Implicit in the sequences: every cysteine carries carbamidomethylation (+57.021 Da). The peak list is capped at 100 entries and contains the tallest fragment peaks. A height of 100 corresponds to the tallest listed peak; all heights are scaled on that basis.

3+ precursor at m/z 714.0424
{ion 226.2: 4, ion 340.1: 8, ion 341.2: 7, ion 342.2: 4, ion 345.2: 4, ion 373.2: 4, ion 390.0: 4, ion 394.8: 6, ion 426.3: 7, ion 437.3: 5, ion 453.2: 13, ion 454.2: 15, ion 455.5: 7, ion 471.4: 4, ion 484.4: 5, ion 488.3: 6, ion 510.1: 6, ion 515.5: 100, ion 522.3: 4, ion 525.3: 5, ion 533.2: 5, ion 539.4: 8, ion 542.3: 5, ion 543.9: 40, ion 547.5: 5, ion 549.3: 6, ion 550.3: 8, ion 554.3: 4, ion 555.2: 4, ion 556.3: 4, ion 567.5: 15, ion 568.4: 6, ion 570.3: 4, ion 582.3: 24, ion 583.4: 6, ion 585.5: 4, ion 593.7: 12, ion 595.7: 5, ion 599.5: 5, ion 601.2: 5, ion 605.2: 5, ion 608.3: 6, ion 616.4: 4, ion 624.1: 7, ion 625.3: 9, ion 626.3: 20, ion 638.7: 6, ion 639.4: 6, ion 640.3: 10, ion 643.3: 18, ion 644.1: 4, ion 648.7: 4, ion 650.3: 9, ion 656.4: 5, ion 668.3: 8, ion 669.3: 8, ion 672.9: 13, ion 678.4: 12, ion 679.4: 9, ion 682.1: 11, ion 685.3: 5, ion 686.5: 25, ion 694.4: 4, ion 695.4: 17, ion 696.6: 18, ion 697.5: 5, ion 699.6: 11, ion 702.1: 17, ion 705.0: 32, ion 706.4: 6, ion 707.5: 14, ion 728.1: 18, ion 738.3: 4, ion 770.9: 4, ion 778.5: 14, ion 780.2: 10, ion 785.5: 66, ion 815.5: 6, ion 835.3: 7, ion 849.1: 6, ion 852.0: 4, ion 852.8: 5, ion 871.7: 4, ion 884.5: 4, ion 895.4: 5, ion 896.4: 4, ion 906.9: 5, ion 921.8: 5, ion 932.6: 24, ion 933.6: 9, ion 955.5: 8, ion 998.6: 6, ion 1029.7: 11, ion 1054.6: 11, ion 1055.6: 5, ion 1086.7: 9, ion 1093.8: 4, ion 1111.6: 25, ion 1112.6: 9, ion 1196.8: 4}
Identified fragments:
y8	778.5
y10 +PG	932.6
y11 +P	1029.7
y11²⁺	515.5
y12 +G	1086.7
y12²⁺	543.9
y13²⁺ +V	593.7
y16²⁺ +PGD	728.1
y23³⁺	695.4
b6	542.3
b7 +G	599.5
b8 +S	686.5
b11 +PGD	955.5
b12 +V	1054.6
b13 +G	1111.6
b13²⁺	556.3
b16²⁺ +PPG	682.1
b18²⁺ +PV	780.2
b8-H2O	668.3
b16-H2O²⁺	672.9
y6 or b7-NH3	582.3
y10 13C	933.6
b12 13C	1055.6
b13 13C	1112.6
ID: GIKGADGSPGDVGPPGPVGPVGPR
P(correct): 0.99
Other possibilities: nothing close
Modifications: none; Calculated monoisotopic mass: 2139.1073 Da; Precursor mass error: -0.9 ppm; Share of listed intensity explained: 41%; Backbone bonds with an ion: 10 of 23; Source protein: Collagen-like protein (GIV20, Q5GAJ6); Protein positions: 212-235; Protein's organism: Grouper iridovirus; Order taken from the database: I2-D6, P9-D11, P15-G16, P17-V18, G19-R24

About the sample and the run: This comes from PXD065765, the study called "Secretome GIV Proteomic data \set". Origin (species): Grouper iridovirus. Recorded for this sample: strain: grouper kidney (GK) cell line; material: culture supernatant (secretome); treatment: Grouper iridovirus infection; dose: MOI 0.1; time: 24 hours post infection; extract: 0.1 µm filtered, 3 kDa concentrated supernatant proteins. The peptides result from digestion with trypsin. The instrument was LTQ Orbitrap Velos, and the fragmentation method was CID. The fragment scans are low resolution (about ±0.5 m/z).